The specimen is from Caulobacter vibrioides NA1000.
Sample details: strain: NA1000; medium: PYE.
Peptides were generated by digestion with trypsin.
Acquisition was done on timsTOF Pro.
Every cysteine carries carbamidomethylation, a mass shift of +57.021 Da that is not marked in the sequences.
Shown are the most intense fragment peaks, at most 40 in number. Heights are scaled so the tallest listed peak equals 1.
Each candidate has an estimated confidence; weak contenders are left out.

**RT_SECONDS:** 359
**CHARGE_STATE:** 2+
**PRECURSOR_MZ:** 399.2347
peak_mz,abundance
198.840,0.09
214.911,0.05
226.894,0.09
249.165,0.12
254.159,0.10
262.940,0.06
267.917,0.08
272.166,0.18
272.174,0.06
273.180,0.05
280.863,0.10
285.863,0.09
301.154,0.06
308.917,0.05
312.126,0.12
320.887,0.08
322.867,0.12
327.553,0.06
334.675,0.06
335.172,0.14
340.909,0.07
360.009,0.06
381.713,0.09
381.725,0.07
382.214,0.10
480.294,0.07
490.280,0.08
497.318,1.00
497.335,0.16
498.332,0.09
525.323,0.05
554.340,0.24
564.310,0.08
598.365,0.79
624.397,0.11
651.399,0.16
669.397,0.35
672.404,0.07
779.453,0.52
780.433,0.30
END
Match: QATPKPR
Est. probability: 90%
Also possible: none found
Mods: none; Elemental formula: C34H60N12O10; Theoretical neutral mass: 796.4555 Da; Error: -0.9 ppm; Share of listed intensity explained: 42%; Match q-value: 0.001; Protein match: Articulin (CCNA_00711, A0A0H3C5D9); Residues: 42-48; Protein's organism: Caulobacter vibrioides; Precursor neutral mass: 796.455 Da; Order not shown by the fragments: P4-K5, P6-R7
Ions assigned: 272.174 is y2; 497.318 is y4; 249.165 is y4++; 598.365 is y5; 669.397 is y6; 301.154 is b3; 480.294 is y4-NH3; 651.399 is y6-H2O